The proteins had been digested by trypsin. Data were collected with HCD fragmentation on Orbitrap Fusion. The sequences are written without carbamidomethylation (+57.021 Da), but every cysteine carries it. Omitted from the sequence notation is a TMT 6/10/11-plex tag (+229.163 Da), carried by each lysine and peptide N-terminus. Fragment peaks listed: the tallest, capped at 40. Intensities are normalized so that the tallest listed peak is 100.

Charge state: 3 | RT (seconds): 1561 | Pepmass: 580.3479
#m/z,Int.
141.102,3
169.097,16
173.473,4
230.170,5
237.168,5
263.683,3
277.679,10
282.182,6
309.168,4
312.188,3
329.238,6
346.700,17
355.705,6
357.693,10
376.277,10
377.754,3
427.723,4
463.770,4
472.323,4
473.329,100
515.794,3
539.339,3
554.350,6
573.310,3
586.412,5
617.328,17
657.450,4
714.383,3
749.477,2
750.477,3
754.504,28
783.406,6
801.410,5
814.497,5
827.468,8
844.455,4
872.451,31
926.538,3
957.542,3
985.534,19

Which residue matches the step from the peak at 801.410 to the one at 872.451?
That is a gap of 71.041, so it matches alanine (A) (residue mass 71.037).

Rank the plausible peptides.
VPQCSALPAIPK
Est. probability: 99%
Also possible: -

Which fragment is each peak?
y2+ 473.33 | b6+ 872.45 | y5+ 754.50 | b7+ 985.53 | int PA 169.10 | y1+ 376.28 | b1+ 329.24 | int ALP 282.18 | b3+ 554.35 | b5-H2O+ 783.41 | intact tag 230.17 | y3+ 586.41 | y2++ 237.17 | b5+ 801.41 | a6+ 844.46 | y4+ 657.45 | int PA-CO 141.10 | y5++ 377.75 | a7+ 957.54 | b4+ 714.38

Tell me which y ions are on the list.
y1, y2, y3, y4 and y5.

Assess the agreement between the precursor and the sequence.
Calculation gives m/z 580.3478, hence an error of +0.1 ppm.

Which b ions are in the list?
b1, b3, b4, b5, b6 and b7.